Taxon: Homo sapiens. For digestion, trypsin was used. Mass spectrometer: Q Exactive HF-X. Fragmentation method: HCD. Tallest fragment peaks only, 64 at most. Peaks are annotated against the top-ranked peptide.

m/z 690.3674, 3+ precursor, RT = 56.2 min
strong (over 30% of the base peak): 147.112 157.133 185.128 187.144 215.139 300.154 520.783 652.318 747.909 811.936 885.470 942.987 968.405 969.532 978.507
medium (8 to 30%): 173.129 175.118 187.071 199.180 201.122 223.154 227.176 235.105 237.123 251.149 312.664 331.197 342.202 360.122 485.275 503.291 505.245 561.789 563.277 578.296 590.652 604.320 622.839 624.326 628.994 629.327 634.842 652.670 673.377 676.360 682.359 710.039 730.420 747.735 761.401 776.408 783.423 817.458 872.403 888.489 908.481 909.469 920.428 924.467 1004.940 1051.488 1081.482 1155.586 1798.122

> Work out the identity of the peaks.
157.13 (a2) | 175.12 (y1) | 185.13 (b2) | 187.07 (int AD) | 187.14 (int LT-28) | 215.14 (int LT) | 223.15 (int LH-28) | 251.15 (int LH) | 300.15 (b3) | 485.28 (y5-18) | 503.29 (y5) | 590.65 (y18^3) | 622.84 (y13^2) | 628.99 (y19^3) | 629.33 (y19^3+i) | 652.67 (y20^3) | 682.36 (y14-18^2) | 730.42 (y8) | 747.91 (y15^2) | 783.42 (y16^2) | 811.94 (y17^2) | 817.46 (y9) | 885.47 (y18^2) | 888.49 (y10) | 942.99 (y19^2) | 978.51 (y20^2)

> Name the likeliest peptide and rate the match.
LADFGALHRAEASGGLGGLTR - confident